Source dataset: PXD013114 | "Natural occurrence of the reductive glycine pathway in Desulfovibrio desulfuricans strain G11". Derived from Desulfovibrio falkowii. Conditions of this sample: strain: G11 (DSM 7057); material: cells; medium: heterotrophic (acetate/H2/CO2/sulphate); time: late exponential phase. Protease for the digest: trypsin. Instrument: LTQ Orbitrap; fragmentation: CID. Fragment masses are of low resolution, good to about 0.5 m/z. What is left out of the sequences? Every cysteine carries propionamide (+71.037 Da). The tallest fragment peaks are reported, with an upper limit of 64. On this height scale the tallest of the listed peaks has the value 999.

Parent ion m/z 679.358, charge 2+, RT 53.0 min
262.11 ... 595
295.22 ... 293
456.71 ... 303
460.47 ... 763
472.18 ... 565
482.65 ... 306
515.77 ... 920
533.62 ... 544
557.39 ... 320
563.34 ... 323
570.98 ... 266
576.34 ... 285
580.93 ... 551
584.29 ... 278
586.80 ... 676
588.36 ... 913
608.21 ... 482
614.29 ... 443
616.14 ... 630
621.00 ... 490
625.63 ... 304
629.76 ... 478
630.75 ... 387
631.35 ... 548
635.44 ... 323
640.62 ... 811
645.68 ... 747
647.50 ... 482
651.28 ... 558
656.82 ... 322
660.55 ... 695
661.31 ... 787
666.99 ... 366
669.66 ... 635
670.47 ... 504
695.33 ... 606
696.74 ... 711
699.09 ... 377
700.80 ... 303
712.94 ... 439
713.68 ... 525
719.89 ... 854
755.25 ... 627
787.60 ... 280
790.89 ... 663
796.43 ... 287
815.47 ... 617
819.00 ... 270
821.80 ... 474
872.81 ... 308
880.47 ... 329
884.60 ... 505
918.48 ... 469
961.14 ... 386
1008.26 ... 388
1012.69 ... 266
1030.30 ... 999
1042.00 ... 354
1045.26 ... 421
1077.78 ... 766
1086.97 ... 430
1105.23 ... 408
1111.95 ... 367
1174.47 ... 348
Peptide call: EAVDQGLGQVVSR (prob. 98%)
Elemental formula: C56H96N18O21; Explained intensity: 11%; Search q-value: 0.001; Source protein: 2,3-bisphosphoglycerate-independent phosphoglycerate mutase (gpmI, A0ABQ0EA53); Residues: 305-317; Protein's organism: Desulfovibrio falkowii; Precursor neutral mass: 1356.701 Da
Assigned peaks: y(2) = 262.11; y(4) = 460.47; y(5) = 588.36; y(6) = 645.68; y(8) = 815.47